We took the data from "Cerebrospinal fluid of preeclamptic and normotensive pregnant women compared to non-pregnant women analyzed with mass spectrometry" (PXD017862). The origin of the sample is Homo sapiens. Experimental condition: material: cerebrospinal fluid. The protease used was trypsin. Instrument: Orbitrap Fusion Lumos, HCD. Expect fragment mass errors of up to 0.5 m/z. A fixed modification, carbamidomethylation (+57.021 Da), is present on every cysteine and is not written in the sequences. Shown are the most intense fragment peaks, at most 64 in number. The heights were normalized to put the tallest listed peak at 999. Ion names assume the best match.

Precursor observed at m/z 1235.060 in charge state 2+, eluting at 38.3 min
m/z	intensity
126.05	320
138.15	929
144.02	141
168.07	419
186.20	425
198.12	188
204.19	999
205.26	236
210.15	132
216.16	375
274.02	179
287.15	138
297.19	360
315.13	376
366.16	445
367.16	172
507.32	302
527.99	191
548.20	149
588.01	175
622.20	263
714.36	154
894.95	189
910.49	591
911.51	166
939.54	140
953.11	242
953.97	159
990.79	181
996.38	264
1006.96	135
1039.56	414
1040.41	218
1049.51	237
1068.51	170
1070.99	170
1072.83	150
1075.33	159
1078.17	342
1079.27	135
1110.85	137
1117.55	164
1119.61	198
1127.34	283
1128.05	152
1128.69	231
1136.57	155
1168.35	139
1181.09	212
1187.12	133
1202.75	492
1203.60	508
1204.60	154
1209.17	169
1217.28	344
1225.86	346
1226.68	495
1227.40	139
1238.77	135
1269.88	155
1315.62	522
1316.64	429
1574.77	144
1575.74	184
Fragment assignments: 507.32 (y4); 622.20 (y5 +D); 910.49 (y7 +CK); 1039.56 (y8 +E); 1202.75 (y9 +Y); 1315.62 (y10 +L); 1574.77 (y12 +CV); 953.11 (y16++); 1078.17 (y18++ +YS); 216.16 (b2 +NT); 315.13 (b3 +V); 198.12 (b2-H2O); 297.19 (b3-H2O); 548.20 (b5-NH3); 1136.57 (b11-H2O); 287.15 (a3); 1225.86 (parent-H2O++); 911.51 (y7 iso1); 1040.41 (y8 iso1); 1316.64 (y10 iso1)
Assignment: NTVYSSSGVCVLYECKDQTMK (very strong)
PTMs: only the fixed ones; Chemical formula: C103H165N27O37S3; Bond coverage: 10 of 20; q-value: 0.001; Protein match: Protein kinase C-binding protein NELL2 (NELL2, Q99435); Organism: Homo sapiens; Residues whose order the peaks leave open: N1-T2, Y4-S5, S6-V9, C10-V11, C15-K16, Q18-K21